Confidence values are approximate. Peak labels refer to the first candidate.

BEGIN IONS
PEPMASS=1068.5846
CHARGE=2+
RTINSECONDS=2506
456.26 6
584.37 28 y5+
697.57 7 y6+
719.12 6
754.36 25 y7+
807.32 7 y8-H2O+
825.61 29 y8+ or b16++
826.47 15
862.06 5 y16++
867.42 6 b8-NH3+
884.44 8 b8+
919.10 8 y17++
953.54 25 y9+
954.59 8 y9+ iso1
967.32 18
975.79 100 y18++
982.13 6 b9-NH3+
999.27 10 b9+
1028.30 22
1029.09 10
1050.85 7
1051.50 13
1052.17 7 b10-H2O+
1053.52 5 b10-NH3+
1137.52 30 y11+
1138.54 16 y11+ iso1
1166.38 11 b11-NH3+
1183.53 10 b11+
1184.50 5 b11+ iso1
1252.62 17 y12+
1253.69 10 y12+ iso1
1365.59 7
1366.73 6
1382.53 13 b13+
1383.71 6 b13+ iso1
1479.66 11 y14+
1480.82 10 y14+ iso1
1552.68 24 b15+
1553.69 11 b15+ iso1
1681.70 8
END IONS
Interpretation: ADLNNENLDALKAGLPNLLK 99%
Modified residues: none
Formula: C93H158N26O31
Mass error: -1.9 ppm
Share of listed intensity explained: 80%
Backbone bonds with an ion: 10 of 19
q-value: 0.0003

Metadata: The study covers Acetobacterium wieringae and Anaerotignum neopropionicum DSM 3847. The proteins were cleaved with trypsin. Spectra were recorded on LTQ Orbitrap using CID fragmentation. Fragment m/z values are accurate only to about 0.5.